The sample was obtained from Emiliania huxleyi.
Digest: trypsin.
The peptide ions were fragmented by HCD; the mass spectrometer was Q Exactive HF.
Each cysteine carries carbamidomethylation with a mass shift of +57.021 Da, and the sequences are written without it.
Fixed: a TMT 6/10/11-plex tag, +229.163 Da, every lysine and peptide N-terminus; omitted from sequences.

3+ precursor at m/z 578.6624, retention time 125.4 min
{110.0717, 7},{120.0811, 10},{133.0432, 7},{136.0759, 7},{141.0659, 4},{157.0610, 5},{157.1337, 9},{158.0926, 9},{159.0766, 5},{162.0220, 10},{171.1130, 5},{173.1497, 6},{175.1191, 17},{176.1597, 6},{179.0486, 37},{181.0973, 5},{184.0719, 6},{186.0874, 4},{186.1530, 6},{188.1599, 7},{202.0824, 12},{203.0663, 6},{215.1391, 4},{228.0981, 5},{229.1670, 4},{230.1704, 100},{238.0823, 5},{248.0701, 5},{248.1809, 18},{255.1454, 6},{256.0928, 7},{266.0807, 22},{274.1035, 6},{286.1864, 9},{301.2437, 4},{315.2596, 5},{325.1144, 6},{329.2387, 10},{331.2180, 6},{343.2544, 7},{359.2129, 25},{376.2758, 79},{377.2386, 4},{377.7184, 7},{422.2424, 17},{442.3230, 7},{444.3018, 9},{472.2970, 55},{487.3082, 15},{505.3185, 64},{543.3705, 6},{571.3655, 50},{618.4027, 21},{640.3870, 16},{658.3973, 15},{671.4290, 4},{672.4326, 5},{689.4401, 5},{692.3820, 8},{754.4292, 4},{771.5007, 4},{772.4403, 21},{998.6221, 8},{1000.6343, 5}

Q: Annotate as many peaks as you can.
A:
| m/z | ion |
|---|---|
| 230.17 | cleaved tag |
| 376.28 | y1 |
| 505.32 | y2 |
| 472.30 | b2 |
| 571.37 | b3 |
| 359.21 | b1 |
| 772.44 | b5 |
| 618.40 | y3 |
| 640.39 | b4-H2O |
| 658.40 | b4 |
| 487.31 | y2-H2O |
| 202.08 | internal-SN |
| 158.09 | internal-NA-CO |
| 444.30 | a2 |
| 256.09 | internal-ASD-H2O |
| 543.37 | a3 |
| 274.10 | internal-ASD |
| 203.07 | internal-SD |
| 184.07 | internal-SN-H2O |
| 331.22 | a1 |
| 689.44 | y4 |
| 159.08 | internal-AS |
| 754.43 | b5-H2O |
| 671.43 | y4-H2O |
| 186.09 | internal-NA |
| 141.07 | internal-AS-H2O |

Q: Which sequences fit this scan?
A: EIVSNASDALEK (0.99)

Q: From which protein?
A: Histidine kinase/HSP90-like ATPase domain-containing protein (EHUX00137_LOCUS41621, A0A6V2X7K3), residues 90 to 101 (not unique: other genes encoding it, 1).